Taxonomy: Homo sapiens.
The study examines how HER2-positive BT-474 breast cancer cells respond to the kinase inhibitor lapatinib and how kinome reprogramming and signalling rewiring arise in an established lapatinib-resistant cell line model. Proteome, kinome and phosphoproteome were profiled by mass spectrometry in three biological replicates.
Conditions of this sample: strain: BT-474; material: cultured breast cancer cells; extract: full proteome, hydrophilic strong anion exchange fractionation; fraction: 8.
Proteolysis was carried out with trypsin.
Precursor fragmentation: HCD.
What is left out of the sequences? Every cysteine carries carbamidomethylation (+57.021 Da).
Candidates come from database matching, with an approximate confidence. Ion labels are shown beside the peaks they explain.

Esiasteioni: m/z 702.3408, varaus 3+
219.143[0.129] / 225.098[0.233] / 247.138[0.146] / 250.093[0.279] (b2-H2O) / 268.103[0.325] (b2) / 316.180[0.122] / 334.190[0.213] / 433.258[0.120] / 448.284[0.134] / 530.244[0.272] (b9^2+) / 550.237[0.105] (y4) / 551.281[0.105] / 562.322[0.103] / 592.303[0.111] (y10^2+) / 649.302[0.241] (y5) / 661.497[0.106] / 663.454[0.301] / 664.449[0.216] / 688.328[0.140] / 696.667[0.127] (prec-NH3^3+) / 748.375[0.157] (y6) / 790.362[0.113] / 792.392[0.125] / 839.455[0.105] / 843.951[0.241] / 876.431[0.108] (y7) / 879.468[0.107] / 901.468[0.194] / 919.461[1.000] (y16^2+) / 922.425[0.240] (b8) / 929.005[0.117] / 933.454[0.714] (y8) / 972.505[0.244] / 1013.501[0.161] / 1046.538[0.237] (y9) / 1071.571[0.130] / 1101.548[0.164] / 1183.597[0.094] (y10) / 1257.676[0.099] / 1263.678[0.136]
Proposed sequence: [+43.0058]-SHPEVSIEHLGQVVQCSR (90%)
Modified residues: carbamylation on the N-terminus
Mass error: -5.4 ppm
Explained intensity: 50%
Bonds covered: 8 of 17
Source protein: Mucin-5AC (MUC5AC, P98088)
Order not shown by the fragments: S1-H2, P3-E8, Q15-R18